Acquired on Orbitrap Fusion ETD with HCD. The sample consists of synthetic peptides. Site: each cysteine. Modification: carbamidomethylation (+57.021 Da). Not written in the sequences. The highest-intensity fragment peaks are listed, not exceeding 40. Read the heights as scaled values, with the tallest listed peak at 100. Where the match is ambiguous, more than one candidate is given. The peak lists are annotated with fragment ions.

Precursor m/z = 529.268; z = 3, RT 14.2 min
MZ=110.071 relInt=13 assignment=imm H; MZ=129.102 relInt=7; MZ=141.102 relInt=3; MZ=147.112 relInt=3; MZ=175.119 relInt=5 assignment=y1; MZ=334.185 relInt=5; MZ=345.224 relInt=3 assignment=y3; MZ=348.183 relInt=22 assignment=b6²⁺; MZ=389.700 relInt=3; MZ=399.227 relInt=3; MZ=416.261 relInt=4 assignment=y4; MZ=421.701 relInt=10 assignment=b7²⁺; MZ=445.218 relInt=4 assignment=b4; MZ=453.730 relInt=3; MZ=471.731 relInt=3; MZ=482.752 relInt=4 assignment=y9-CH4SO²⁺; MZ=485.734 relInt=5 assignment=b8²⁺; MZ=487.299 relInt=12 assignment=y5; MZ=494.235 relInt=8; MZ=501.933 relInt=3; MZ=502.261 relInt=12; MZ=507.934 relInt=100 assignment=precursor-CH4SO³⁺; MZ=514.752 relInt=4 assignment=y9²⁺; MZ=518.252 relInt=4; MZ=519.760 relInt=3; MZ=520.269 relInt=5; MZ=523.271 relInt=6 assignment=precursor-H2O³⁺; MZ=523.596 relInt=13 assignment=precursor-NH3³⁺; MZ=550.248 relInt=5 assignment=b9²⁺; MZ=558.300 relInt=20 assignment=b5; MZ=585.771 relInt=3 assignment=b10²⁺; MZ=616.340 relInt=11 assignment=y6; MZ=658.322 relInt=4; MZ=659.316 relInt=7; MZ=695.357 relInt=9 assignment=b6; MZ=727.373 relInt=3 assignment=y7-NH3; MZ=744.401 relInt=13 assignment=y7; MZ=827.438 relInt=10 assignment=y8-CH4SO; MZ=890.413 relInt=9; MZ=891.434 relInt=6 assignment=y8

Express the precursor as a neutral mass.
1584.782 Da, i.e. (m/z − 1.00728) × 3.

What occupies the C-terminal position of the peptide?
Arginine, symbol R.

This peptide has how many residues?
Length: 14 residues.

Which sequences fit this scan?
RSNSLHM(ox)QEAAGIR
Est. probability: 99%

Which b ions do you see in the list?
b4, b5, b6, b7, b8, b9 and b10.

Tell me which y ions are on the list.
y1, y3, y4, y5, y6, y7, y8 and y9.

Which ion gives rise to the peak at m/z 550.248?
m/z 550.248: b9²⁺, the first 9 residues (RSNSLHMQE), charge 2+.